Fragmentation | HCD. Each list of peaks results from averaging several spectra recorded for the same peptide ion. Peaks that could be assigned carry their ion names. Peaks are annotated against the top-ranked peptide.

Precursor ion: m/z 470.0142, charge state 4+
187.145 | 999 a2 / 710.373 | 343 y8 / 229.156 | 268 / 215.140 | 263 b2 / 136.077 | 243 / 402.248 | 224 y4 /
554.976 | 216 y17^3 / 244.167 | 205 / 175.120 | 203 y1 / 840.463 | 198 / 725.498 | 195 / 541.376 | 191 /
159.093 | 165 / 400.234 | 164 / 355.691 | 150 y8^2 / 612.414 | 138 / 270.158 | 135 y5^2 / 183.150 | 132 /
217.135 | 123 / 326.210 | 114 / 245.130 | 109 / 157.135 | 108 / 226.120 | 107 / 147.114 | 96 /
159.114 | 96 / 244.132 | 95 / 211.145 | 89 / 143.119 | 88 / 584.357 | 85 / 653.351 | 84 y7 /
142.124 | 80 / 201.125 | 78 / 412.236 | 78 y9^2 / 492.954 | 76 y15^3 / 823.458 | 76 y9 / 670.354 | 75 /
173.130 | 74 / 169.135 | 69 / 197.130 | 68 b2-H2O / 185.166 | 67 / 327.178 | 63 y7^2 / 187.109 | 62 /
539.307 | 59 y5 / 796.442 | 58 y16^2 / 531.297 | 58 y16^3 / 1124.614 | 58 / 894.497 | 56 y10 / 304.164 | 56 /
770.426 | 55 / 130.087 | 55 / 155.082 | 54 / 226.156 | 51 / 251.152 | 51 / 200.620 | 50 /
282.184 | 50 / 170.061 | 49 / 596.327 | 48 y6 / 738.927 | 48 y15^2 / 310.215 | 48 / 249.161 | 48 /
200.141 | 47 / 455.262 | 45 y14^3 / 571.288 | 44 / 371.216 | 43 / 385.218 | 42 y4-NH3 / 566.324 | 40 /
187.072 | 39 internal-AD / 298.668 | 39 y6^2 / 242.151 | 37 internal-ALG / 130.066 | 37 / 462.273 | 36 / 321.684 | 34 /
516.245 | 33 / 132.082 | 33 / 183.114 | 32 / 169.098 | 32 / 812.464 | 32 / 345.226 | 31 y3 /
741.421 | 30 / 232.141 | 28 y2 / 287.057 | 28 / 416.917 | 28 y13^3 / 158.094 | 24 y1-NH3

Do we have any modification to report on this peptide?
No modification to report.

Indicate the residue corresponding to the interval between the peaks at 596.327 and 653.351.
The gap comes to 57.024. The residue that fits is glycine (G), residue mass 57.021.

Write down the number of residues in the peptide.
Residues: 19.

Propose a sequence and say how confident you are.
TLADLDRVVALGGGHGLGR
ID confidence: very strong

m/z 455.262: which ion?
The ion at m/z 455.262 is y14^3, corresponding to the last 14 residues (DRVVALGGGHGLGR), charge 3+.

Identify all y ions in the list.
y1, y2, y3, y4, y5, y6, y7, y8, y9, y10, y13, y14, y15, y16 and y17.

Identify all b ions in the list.
b2.

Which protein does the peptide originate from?
Putative gluconeogenesis factor (ybhK, P75767), residues 5 to 23.